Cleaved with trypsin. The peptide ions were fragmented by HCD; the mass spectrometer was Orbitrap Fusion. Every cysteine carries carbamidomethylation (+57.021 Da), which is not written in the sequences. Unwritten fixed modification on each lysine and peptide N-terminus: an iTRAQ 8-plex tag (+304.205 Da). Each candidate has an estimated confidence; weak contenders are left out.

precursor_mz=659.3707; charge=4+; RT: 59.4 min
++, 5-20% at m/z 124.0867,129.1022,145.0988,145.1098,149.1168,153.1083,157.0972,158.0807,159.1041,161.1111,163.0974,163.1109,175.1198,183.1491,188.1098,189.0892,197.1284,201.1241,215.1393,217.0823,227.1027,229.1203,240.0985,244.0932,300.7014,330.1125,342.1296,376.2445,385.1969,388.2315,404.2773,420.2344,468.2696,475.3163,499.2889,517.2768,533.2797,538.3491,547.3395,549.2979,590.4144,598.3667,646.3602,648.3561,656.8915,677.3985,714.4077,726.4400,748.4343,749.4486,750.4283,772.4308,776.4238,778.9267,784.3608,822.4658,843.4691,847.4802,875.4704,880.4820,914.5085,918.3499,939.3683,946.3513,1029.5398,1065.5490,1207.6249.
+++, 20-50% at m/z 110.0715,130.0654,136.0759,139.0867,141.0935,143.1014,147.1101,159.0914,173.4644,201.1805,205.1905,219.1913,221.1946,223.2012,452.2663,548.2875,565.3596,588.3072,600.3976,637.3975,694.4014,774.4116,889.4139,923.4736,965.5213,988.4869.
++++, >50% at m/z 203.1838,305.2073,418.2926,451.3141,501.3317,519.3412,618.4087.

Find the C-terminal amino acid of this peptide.
Lysine, written K.

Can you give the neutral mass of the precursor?
From (m/z − 1.00728) × 4 we get 2633.454 Da.

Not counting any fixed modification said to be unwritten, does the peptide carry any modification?
No, none to report.

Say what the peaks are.
y1 +K = 451.3141, y2 +W = 637.3975, y4 +NE = 880.4820, y5^2 +K = 656.8915, y6^2 +D = 714.4077, y7^2 +E = 778.9267, b1 +L = 418.2926, b2 +T = 519.3412, b3 +V = 618.4087, b4 +M = 749.4486, b6 +TD = 965.5213, b2-18 = 501.3317, b3-18 = 600.3976, a3 = 590.4144, imm W = 159.0914

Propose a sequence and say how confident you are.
{"LTVMTDLEDKNEWK": "very strong"}

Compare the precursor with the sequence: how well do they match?
Calculated m/z: 659.3698; error: +1.3 ppm.

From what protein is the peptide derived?
Lectin, mannose binding 2 (A0A8D2BUM3), residues 240 to 253 (other genes whose proteins hold it: 3).

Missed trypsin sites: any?
Cleavage did not occur after K10; the total is 1.

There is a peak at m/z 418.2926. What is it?
The peak at m/z 418.2926 comes from b1, that is, the first residue (L), charge 1+.